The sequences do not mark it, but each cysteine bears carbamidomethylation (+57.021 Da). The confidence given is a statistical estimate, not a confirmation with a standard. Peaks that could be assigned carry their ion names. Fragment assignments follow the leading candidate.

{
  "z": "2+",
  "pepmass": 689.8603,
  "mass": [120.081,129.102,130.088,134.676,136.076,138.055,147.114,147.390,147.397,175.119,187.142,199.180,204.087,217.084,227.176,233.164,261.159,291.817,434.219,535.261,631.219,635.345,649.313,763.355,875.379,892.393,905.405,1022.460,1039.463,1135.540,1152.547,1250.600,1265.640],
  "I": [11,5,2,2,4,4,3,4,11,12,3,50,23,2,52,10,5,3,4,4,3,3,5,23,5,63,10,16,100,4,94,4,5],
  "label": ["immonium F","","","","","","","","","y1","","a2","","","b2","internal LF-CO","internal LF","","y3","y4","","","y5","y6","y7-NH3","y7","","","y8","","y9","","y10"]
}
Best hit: LILFENNTCVR [secure, 99%]
Modifications: only the fixed ones
Intensity explained: 81%
Bond coverage: 9 of 10
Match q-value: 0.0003
Source protein: Uncharacterized protein LOC113496305 (LOC113496305, A0A7E5VSC8)
Protein positions: 75-85
Taxon: Trichoplusia ni
Measured neutral mass: 1377.706 Da

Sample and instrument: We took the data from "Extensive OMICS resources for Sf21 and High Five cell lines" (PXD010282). Species listed for the study: Spodoptera frugiperda and Trichoplusia ni. Conditions of this sample: strain: High Five; material: cells; extract: tryptic peptides, high pH reversed-phase prefractionated; method: MaxQuant Andromeda peak list, HCD FTMS. The proteins had been digested by trypsin. Note that fragments of known charge are reported as if singly charged.